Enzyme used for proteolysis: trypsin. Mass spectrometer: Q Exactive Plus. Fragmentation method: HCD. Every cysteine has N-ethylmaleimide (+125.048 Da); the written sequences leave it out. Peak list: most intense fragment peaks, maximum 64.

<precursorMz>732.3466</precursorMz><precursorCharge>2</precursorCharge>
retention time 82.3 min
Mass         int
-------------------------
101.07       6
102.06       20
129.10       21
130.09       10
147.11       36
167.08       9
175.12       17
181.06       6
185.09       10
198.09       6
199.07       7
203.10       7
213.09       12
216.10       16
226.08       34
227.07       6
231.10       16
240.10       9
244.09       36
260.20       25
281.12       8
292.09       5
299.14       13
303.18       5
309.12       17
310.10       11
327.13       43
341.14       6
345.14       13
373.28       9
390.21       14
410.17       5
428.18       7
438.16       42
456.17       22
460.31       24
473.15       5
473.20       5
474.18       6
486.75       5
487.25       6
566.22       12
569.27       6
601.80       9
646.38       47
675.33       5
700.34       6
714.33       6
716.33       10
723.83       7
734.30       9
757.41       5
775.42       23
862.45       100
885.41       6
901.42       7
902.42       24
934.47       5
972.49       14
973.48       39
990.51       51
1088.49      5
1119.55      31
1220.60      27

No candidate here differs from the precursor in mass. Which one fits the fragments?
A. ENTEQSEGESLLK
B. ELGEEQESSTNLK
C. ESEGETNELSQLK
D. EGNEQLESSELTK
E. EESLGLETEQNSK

Best fit: A

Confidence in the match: 99%
Peak annotations: 101.07 = imm. Q | 102.06 = a1 | 129.10 = y1-18 | 130.09 = y1-17 | 147.11 = y1 | 203.10 = internal TE-28 | 213.09 = internal TE-18 | 216.10 = a2 | 226.08 = b2-18 | 227.07 = b2-17 | 231.10 = internal TE | 244.09 = b2 | 260.20 = y2 | 327.13 = b3-18 | 345.14 = b3 | 373.28 = y3 | 456.17 = b4-18 | 460.31 = y4 | 473.20 = internal NTEQ | 474.18 = b4 | 486.75 = y9-18^2 | 487.25 = y9-18^2 iso1 | 601.80 = y11-18^2 | 646.38 = y6 | 723.83 = precursor-17^2 | 757.41 = y7-18 | 775.42 = y7 | 862.45 = y8 | 972.49 = y9-18 | 973.48 = y9-17 | 990.51 = y9 | 1119.55 = y10 | 1220.60 = y11